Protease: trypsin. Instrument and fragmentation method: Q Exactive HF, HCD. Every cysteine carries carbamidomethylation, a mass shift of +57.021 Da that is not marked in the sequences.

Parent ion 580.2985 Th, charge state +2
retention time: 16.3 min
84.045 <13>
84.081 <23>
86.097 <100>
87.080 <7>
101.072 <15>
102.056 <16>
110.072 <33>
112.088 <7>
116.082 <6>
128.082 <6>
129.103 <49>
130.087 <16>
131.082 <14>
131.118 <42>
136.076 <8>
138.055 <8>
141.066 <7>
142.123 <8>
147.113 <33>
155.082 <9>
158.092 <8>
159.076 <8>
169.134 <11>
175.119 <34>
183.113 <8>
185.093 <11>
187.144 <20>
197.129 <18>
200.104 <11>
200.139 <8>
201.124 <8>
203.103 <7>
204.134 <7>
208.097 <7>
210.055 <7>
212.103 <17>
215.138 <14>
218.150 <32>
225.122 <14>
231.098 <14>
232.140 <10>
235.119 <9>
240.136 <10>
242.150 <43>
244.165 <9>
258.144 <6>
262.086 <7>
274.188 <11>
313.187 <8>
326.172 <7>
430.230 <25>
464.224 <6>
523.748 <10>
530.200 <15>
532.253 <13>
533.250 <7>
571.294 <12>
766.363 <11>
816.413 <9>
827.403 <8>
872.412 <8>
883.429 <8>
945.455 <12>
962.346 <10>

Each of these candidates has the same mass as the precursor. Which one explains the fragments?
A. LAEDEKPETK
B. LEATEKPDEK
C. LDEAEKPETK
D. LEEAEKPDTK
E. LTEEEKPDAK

Selected: E, LTEEEKPDAK.

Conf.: near certain
Peaks accounted for: 147.113 is y1+; 218.150 is y2+; 430.230 is y4+; 816.413 is y7+; 945.455 is y8+; 523.748 is y9++; 215.138 is b2+; 827.403 is b7+; 129.103 is y1-H2O+; 130.087 is y1-NH3+; 200.139 is y2-H2O+; 201.124 is y2-NH3+; 464.224 is y8-H2O++; 197.129 is b2-H2O+; 326.172 is b3-H2O+; 187.144 is a2+; 571.294 is precursor-H2O++; 84.045 is immonium E-H2O; 84.081 is immonium K-NH3; 86.097 is immonium L/I; 102.056 is immonium E